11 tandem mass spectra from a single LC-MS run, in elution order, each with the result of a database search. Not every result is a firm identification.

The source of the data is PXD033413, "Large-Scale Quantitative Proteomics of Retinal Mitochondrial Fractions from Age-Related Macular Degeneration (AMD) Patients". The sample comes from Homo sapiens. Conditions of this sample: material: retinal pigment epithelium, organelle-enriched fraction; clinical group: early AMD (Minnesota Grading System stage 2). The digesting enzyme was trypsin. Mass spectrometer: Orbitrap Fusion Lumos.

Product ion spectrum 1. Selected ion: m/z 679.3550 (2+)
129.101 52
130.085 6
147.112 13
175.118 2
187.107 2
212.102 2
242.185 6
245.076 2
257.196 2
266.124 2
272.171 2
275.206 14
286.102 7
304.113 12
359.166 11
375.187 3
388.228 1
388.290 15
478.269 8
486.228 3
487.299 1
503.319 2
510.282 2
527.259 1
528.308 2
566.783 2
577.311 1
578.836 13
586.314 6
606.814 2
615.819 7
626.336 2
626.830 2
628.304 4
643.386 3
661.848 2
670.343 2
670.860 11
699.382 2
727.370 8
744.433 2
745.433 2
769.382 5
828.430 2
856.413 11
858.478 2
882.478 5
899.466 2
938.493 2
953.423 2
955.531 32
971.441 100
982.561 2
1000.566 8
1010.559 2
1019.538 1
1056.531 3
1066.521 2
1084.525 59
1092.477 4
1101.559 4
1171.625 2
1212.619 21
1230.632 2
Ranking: {"STDVPNTGVSKPR": "90%"}
Chemical formula: C56H96N18O21
Identified fragments: y9 at 955.531, b3 at 304.113, y9^2 at 478.269, b3-H2O at 286.102, y6 at 643.386, y2 at 272.171, y1 at 175.118, y8 at 858.478, y12-H2O^2 at 626.830, y7 at 744.433, y4 at 487.299
Probably mixed in: SDRPATVEDLKK, 2+, precursor 679.87. Ions: y1 at 147.112, y2 at 275.206, b3 at 359.166, y3 at 388.290, y4 at 503.319, b5 at 527.259, b6 at 628.304, b7 at 727.370, b8 at 856.413, b9 at 971.441, y9 at 1000.566, b10 at 1084.525, b11 at 1212.619

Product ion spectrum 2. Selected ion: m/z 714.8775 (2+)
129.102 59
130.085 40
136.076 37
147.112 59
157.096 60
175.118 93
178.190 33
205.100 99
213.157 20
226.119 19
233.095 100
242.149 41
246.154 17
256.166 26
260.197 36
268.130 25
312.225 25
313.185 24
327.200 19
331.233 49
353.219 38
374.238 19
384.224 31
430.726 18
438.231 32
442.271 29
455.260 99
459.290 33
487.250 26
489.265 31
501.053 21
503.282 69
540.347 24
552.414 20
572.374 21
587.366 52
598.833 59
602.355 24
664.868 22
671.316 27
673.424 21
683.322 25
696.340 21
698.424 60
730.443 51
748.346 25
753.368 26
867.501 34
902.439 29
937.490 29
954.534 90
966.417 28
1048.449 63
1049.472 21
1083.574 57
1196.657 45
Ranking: {"TMLESHKLDNIK": "99%"}
Chemical formula: C61H105N17O20S
Identified fragments: b2 at 233.095, a2 at 205.100, y8 at 954.534, y1-H2O at 129.102, y10^2 at 598.833, y1 at 147.112, y9 at 1083.574, y6 at 730.443, y10 at 1196.657, y1-NH3 at 130.085, y2 at 260.197, y7 at 867.501, y4 at 489.265, y3 at 374.238

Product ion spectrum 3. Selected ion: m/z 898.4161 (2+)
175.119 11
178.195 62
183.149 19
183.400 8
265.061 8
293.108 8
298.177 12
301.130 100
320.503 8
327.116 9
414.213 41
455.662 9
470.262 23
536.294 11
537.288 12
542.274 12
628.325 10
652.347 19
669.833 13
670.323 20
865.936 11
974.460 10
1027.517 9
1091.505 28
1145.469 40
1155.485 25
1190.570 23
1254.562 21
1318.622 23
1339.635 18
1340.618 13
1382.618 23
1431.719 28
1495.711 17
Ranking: {"YHIQVC[Carbamidomethyl]TTTPC[Carbamidomethyl]M[Oxidation]LR": "90%"}
Chemical formula: C75H122N22O23S3
Identified fragments: b2 at 301.130, b3 at 414.213, y9 at 1155.485, y10-CH4SO at 1190.570, y11 at 1382.618, y11-CH4SO at 1318.622, y10 at 1254.562, y12 at 1495.711, b4 at 542.274, y1 at 175.119, y5-CH4SO at 628.325

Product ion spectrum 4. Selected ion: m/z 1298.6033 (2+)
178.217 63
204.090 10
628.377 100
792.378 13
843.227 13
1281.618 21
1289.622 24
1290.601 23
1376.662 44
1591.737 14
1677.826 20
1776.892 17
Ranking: {"SSVQEEC[Carbamidomethyl]VSTISSSKDEDPLAATR": "60%", "none of these": "40%"}
Identified fragments: y6 at 628.377, y13 at 1376.662, y12 at 1289.622, y16 at 1677.826, y17 at 1776.892, b15-H2O at 1591.737

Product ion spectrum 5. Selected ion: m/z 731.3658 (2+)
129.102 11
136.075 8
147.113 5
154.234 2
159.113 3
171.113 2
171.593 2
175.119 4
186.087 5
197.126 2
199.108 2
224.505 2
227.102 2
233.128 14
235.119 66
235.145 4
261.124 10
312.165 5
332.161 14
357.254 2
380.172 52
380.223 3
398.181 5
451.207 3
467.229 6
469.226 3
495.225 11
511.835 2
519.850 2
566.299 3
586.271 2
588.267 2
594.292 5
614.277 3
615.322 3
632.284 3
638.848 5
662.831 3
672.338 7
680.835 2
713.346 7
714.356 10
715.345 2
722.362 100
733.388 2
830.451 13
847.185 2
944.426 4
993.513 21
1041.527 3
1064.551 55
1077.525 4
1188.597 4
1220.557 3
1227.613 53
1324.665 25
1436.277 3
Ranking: {"HPYAYVPFSAGPR": "99%"}
Chemical formula: C70H96N18O17
Identified fragments: prec-H2O^2 at 722.362, b2 at 235.119, y10 at 1064.551, y11 at 1227.613, b3-H2O at 380.172, y12 at 1324.665, y9 at 993.513, int. PY-CO at 233.128, int. PYA at 332.161, y8 at 830.451, int. PYAY at 495.225, int. PY at 261.124, y7-NH3 at 714.356, imm Y at 136.075, b6-H2O at 713.346, y3-NH3 at 312.165, int. PYAYV at 594.292, b3 at 398.181, y1 at 175.119, y12^2 at 662.831, b5 at 632.284, b4-H2O at 451.207, b5-H2O at 614.277, int. VP at 197.126

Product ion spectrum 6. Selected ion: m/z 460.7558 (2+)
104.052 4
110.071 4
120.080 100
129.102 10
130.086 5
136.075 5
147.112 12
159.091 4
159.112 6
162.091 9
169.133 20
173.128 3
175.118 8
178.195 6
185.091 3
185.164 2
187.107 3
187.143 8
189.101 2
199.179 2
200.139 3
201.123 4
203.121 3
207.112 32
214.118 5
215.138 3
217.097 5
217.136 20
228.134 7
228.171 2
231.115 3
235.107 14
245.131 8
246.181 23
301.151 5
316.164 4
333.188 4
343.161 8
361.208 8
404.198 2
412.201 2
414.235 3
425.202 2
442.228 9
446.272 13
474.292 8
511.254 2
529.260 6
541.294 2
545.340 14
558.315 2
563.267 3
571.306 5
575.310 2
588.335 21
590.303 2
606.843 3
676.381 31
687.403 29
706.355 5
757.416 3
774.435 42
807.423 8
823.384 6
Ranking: {"LMMVLTGR": "99%"}
Chemical formula: C39H73N11O10S2
Identified fragments: y6 at 676.381, a2 at 217.136, y5 at 545.340, y4 at 446.272, y7 at 807.423, b2 at 245.131, y1 at 175.118, y3-NH3 at 316.164, imm M at 104.052, y3 at 333.188
Probably mixed in: FSVNLDVK, 2+, precursor 461.25. Ions: y1 at 147.112, b2 at 235.107, y2 at 246.181, y3 at 361.208, y4 at 474.292, y5 at 588.335, y6 at 687.403, y7 at 774.435

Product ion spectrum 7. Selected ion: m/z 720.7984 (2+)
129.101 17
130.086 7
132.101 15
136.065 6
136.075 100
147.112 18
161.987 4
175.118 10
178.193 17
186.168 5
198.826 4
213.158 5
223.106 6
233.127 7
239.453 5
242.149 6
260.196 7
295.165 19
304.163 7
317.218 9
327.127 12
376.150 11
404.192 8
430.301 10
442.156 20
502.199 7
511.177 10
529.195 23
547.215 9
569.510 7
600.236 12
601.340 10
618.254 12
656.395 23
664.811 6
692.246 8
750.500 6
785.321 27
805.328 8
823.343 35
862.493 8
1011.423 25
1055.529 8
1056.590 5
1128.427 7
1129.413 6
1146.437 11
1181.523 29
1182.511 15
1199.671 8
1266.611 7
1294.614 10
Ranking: {"GGGPYDAPGGDDSYI": "90%"}
Chemical formula: C62H85N15O25
Identified fragments: imm Y at 136.075, y8 at 823.343, b6-H2O at 529.195, int. PGGDD at 442.156, y2 at 295.165, y1 at 132.101, int. PGGD at 327.127, b7-H2O at 600.236, b7 at 618.254, int. PYD at 376.150, b13 at 1146.437, b6 at 547.215, y8-H2O at 805.328, b13-H2O at 1128.427

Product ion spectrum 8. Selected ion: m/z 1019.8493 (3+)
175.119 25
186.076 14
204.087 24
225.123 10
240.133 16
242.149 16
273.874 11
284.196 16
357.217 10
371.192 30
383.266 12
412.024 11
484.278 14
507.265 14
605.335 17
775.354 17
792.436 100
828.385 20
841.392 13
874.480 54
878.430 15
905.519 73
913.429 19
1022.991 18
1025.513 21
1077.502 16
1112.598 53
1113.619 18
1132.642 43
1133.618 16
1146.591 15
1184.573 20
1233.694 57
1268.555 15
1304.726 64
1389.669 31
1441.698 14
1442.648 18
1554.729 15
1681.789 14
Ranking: {"KEVFTPWHSPSEDNVATNLIYQQVVR": "90%"}
Chemical formula: C138H209N37O42
Identified fragments: y6 at 792.436, y7 at 905.519, y11 at 1304.726, y10 at 1233.694, y9 at 1132.642, y1 at 175.119, b8 at 1025.513, b5 at 605.335, b2-H2O at 240.133, y4-NH3 at 484.278, b3 at 357.217

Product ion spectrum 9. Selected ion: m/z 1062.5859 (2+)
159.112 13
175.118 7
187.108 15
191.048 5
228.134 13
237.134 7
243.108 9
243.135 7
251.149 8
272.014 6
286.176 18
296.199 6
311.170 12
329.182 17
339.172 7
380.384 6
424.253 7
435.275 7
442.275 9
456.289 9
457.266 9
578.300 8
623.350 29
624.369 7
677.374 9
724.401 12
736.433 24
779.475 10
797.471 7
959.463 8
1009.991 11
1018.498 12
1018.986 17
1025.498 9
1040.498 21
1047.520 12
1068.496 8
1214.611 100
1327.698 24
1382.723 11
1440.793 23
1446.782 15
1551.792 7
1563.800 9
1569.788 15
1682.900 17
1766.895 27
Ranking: {"VQTLLELLPEHDLPEHLK": "90%"}
Chemical formula: C97H158N24O29
Identified fragments: y10 at 1214.611, y5 at 623.350, y11 at 1327.698, y6 at 736.433, y12 at 1440.793, y14 at 1682.900, b3 at 329.182, b2 at 228.134, b3-H2O at 311.170, b7-H2O at 779.475, int. TLLE at 457.266, int. HL at 251.149, y13-H2O at 1551.792, b7 at 797.471, int. LE at 243.135, b4-H2O at 424.253

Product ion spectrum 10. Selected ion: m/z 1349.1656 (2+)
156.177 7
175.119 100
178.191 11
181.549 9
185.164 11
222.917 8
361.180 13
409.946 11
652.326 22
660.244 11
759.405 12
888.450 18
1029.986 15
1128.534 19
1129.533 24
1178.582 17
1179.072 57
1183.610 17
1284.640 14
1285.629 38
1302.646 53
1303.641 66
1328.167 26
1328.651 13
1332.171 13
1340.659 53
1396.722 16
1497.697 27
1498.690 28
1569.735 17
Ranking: {"LVEGLQGQTWAPDWVEELREADR": "90%"}
Chemical formula: C119H181N33O39
Identified fragments: y1 at 175.119, y10 13C at 1303.641, y10 at 1302.646, prec-NH3^2 at 1340.659, y10-NH3 at 1285.629, y12-NH3 13C at 1498.690, y12-NH3 at 1497.697, y7 at 888.450, b11 at 1183.610, y20^2 at 1178.582, y10-H2O at 1284.640, y3 at 361.180, y6 at 759.405, a2 at 185.164

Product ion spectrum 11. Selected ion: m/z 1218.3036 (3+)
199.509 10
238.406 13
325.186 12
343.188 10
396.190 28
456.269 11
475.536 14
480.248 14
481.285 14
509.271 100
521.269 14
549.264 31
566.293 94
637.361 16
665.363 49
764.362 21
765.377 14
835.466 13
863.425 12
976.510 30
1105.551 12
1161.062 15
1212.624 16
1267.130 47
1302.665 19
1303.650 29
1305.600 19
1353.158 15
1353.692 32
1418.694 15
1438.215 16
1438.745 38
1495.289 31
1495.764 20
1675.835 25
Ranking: {"[Gln->pyro-Glu]-QLGNLGVLGITAPVQYGGSGLGYLEHVLVMEEISR": "90%"}
Chemical formula: C164H262N42O50S
Identified fragments: b5 at 509.271, b6 at 566.293, b7 at 665.363, y23^2 at 1267.130, b6-NH3 at 549.264, y8 at 976.510, b4 at 396.190, y6 at 764.362, y24^2 at 1302.665, y10 at 1212.624, a7 at 637.361, y27^2 at 1438.215, y25^2 at 1353.158, y8-NH3^2 at 480.248, b9 at 835.466, y7 at 863.425, int. PVQ at 325.186